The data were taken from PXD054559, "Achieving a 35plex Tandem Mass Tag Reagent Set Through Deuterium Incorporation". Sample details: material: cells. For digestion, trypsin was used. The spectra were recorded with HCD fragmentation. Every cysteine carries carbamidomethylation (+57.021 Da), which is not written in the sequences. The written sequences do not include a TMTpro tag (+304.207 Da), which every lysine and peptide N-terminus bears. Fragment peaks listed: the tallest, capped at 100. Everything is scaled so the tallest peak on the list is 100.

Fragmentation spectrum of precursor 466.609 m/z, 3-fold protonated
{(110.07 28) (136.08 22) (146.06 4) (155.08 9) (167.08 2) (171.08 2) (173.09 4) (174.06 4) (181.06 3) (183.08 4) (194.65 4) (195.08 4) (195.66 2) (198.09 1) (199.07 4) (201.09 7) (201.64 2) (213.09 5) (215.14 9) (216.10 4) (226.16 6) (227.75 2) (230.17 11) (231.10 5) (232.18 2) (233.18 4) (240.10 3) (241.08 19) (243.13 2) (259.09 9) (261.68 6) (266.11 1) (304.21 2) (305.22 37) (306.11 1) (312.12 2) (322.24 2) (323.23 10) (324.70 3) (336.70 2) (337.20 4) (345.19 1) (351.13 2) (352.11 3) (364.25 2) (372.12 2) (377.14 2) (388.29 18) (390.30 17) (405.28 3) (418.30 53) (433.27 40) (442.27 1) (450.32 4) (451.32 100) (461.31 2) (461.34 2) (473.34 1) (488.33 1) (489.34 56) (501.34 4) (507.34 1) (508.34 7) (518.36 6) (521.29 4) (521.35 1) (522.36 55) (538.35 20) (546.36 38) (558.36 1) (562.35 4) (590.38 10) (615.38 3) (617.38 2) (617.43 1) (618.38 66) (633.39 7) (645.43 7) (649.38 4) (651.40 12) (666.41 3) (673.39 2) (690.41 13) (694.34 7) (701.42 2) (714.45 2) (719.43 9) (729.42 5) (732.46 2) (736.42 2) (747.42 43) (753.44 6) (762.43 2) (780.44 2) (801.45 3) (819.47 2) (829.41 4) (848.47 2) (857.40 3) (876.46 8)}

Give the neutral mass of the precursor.
The calculation (m/z − 1.00728) × 3 returns 1396.805 Da.

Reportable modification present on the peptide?
No modification to report.

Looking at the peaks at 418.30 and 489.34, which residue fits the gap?
The step is 71.04; alanine (A) has residue mass 71.04 and matches it.

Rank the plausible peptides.
IAEEEAK (fairly confident, 95%)

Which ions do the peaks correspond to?
int. AE-CO at 173.09, int. AE-H2O at 183.08, int. AE at 201.09, y1++ at 226.16, int. EE-CO at 231.10, int. EE-H2O at 241.08, int. EE at 259.09, y2++ at 261.68, tag ion at 305.22, a1+ at 390.30, b1+ at 418.30, y1+ at 451.32, a2+ at 461.34, b2+ at 489.34, y2+ at 522.36, a3+ at 590.38, b3+ at 618.38, y3-H2O+ at 633.39, y3+ at 651.40, a4+ at 719.43, b4-H2O+ at 729.42, b4+ at 747.42, y4-H2O+ at 762.43, y4+ at 780.44, a5+ at 848.47, b5+ at 876.46